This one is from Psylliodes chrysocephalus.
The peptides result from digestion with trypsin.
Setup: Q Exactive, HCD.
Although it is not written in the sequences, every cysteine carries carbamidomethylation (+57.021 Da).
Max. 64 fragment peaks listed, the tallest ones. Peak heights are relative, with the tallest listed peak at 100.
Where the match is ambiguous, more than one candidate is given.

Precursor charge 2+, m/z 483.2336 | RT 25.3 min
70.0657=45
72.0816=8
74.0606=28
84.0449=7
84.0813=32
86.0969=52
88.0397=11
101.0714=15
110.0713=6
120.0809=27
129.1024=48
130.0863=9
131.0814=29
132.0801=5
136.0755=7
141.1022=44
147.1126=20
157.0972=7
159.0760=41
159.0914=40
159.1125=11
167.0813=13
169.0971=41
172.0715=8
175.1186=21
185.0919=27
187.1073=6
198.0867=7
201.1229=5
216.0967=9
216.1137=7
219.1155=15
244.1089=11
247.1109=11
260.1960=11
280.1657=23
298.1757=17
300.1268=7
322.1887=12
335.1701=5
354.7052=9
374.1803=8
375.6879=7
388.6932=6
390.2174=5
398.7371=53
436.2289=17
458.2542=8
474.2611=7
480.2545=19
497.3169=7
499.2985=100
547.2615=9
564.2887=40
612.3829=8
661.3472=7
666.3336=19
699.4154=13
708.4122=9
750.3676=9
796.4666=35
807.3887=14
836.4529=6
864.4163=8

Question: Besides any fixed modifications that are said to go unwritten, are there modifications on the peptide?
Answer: The answer is no.

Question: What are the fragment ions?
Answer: 159.0760 b(2), 564.2887 y(4), 159.0914 imm. W, 131.0814 a(2), 74.0606 a(1), 120.0809 imm. F, 175.1186 y(1), 436.2289 y(3), 101.0714 imm. Q, 807.3887 y(6), 322.1887 y(2), 547.2615 y(4)-NH3, 750.3676 y(5), 216.0967 b(3), 864.4163 y(7), 375.6879 y(5)²⁺, 198.0867 b(3)-H2O, 84.0449 imm. Q-NH3

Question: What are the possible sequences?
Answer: TGGWQNFR
Match probability: 0.99
Also possible: n/a

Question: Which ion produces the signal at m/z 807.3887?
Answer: Peak at m/z 807.3887, assigned y(6): the last 6 residues (GWQNFR), charge 1+.

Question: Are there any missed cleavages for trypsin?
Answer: No missed cleavages.